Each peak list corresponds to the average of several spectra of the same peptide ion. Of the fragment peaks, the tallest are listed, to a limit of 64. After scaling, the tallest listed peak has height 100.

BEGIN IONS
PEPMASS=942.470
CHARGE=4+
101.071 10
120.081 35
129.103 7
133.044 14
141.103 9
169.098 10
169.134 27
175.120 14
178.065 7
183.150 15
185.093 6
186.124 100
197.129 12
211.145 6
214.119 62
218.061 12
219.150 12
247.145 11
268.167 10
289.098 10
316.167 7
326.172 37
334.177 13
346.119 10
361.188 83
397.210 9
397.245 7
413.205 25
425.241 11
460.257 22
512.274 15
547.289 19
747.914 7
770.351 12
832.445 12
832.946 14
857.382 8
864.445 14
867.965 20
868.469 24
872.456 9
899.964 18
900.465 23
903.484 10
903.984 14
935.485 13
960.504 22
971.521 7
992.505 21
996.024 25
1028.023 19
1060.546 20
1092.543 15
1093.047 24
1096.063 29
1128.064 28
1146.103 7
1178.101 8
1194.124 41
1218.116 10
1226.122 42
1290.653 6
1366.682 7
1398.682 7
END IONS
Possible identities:
1. NVFVSPIDVGC(+57.02)QPVAEANAASM(+15.99)C(+57.02)LLANVAHANRVR (prob. 0.90)
Elemental formula: C159H260N50O50S3 | Theoretical neutral mass: 3765.8502 Da | Share of listed intensity explained: 91% | Cleavages seen: 15 of 34 | Protein's organism: Homo sapiens | Order not shown by the fragments: N1-V2, P6-D8, G10-Q12, P13-V14, S21-V34
Fragment matches: 175.120: y1 +R | 864.445: y15++ | 899.964: y16++ +A | 935.485: y17++ +A | 992.505: y18++ +N | 1028.023: y19++ +A | 1092.543: y20++ +E | 1128.064: y21++ +A | 1226.122: y23++ +PV | 1398.682: y26++ +GC(+57.02)Q | 214.119: b2 +NV | 361.188: b3 +F | 460.257: b4 +V | 547.289: b5 +S | 872.456: b8 +PID | 971.521: b9 +V | 832.445: y15-CH4SO++ | 867.965: y16-CH4SO++ | 903.484: y17-CH4SO++ | 960.504: y18-CH4SO++ | 996.024: y19-CH4SO++ | 1060.546: y20-CH4SO++ | 1096.063: y21-CH4SO++ | 1194.124: y23-CH4SO++ | 1366.682: y26-CH4SO++ | 186.124: a2 | 169.134: PV-CO internal | 183.150: PI-CO internal | 185.093: SP internal | 197.129: PV internal | 211.145: PI internal | 218.061: GC(+57.02) internal | 219.150: VF-CO internal | 247.145: VF internal | 268.167: PVA internal | 289.098: C(+57.02)Q internal | 316.167: FVS-H2O internal | 326.172: PID internal | 334.177: FVS internal | 346.119: GC(+57.02)Q internal | 397.210: PVAE internal | 397.245: VSPI internal | 413.205: SPID internal | 425.241: PIDV internal | 101.071: imm. Q | 120.081: imm. F | 133.044: imm. C(cam) | 832.946: y15-CH4SO++ isotope | 868.469: y16-CH4SO++ isotope | 900.465: y16++ isotope | 903.984: y17-CH4SO++ isotope | 1093.047: y20++ isotope

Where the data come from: Sample origin: Homo sapiens. The fragmentation method was HCD.